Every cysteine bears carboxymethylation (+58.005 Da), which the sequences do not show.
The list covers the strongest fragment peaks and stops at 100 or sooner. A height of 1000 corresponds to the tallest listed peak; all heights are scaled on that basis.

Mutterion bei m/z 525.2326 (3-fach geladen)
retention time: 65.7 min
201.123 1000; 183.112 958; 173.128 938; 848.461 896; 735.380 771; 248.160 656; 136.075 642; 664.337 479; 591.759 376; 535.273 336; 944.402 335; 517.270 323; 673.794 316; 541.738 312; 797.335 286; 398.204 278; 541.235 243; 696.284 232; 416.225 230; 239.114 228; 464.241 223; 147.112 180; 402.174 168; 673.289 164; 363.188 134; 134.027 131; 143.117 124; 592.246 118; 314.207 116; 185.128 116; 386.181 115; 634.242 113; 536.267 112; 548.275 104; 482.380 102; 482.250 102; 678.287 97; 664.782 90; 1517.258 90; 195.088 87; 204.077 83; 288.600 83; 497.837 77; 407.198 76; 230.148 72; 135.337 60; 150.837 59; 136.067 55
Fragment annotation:
  147.11 y1
  248.16 y2
  363.19 y3
  464.24 y4
  535.27 y5
  696.28 y6
  797.34 y7
  944.40 y8
  541.24 y9++
  591.76 y10++
  673.29 y11++
  230.15 y2-H2O
  664.78 y11-NH3++
  201.12 a2
  239.11 internal TH
  386.18 internal THF
  402.17 internal YTH
  136.08 imm(Y)
  541.74 y9++ 13C
Candidate sequences:
  EVYTHFTCATDTK: confident, 99%
PTMs: only the fixed ones
Precursor mass error: -0.4 ppm
Explained intensity: 45%
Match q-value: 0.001
Protein match: Guanine nucleotide-binding protein G(i) subunit alpha-3 (Gnai3, Q9DC51)
Location: 318-330
Species: Mus musculus
Observed mass: 1572.676 Da

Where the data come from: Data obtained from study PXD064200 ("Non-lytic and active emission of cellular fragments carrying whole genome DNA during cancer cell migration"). The sample material stems from Mus musculus. Protease used: trypsin. Instrument: Orbitrap Fusion.